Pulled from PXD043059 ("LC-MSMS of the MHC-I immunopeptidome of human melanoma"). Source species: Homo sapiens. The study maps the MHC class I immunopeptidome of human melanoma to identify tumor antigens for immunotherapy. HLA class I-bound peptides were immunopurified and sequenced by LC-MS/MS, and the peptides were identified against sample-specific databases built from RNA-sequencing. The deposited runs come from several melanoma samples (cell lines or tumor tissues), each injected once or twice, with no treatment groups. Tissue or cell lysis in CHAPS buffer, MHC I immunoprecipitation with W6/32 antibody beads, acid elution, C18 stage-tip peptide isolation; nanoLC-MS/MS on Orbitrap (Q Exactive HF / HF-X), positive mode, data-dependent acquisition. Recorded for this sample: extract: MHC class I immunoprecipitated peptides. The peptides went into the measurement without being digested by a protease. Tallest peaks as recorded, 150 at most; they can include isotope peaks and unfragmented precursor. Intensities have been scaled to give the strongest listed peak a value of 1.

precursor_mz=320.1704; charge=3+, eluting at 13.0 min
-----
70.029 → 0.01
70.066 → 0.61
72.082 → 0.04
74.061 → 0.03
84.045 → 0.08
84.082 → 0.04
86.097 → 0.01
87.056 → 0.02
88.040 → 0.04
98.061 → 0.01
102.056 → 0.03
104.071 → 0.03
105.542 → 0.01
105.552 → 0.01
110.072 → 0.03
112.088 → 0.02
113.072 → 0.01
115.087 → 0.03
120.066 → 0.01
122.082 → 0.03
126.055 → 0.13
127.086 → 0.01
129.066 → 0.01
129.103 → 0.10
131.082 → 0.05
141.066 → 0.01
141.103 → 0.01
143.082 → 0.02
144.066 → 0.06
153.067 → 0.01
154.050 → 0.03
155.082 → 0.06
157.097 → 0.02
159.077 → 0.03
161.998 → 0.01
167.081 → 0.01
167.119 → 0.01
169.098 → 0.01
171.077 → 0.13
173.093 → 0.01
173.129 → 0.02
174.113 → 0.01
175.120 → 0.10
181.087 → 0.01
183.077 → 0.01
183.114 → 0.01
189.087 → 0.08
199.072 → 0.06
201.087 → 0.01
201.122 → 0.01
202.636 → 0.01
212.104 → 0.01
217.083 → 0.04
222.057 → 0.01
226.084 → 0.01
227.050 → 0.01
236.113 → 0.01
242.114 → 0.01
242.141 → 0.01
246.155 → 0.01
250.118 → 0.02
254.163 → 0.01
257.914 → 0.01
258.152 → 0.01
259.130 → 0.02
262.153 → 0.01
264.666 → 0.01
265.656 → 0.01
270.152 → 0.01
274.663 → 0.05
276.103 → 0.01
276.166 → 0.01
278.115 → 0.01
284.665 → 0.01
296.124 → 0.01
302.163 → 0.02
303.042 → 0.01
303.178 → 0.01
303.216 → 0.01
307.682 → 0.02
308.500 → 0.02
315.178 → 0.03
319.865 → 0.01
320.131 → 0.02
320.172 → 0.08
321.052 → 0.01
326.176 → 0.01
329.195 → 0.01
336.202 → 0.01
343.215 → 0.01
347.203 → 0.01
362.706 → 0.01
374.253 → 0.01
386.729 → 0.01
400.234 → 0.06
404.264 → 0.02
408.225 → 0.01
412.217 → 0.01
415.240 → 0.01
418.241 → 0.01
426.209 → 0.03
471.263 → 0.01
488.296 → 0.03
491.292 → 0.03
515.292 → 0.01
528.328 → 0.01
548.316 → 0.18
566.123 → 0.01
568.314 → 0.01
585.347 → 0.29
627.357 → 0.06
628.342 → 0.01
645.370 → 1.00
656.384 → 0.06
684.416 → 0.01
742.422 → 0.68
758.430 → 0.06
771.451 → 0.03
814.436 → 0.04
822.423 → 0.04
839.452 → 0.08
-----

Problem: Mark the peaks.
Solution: 175.120 is y1 +R; 303.216 is y2 +K; 404.264 is y3 +T; 202.636 is y3^2; 491.292 is y4 +S; 246.155 is y4^2; 548.316 is y5 +G; 274.663 is y5^2; 645.370 is y6 +P; 742.422 is y7 +P; 217.083 is b2 +ES; 265.656 is y5-H2O^2; 627.357 is y6-H2O; 628.342 is y6-NH3; 362.706 is y7-H2O^2; 199.072 is b2-H2O; 296.124 is b3-H2O; 102.056 is a1; 189.087 is a2; 320.172 is p^3; 127.086 is internal PG-CO; 155.082 is internal PG; 242.114 is internal PGS; 568.314 is internal PPGSTK; 70.066 is imm P; 74.061 is imm T; 84.045 is imm E-H2O; 84.082 is imm K-NH3; 112.088 is imm R-NH3

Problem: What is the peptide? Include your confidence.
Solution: {"ESPPGSTKR": 0.99}
Probable co-eluting peptide: DTSAPNAKR, charge 3, m/z 320.50; its peaks: 374.253 is y3; 488.296 is y4; 585.347 is y5; 656.384 is y6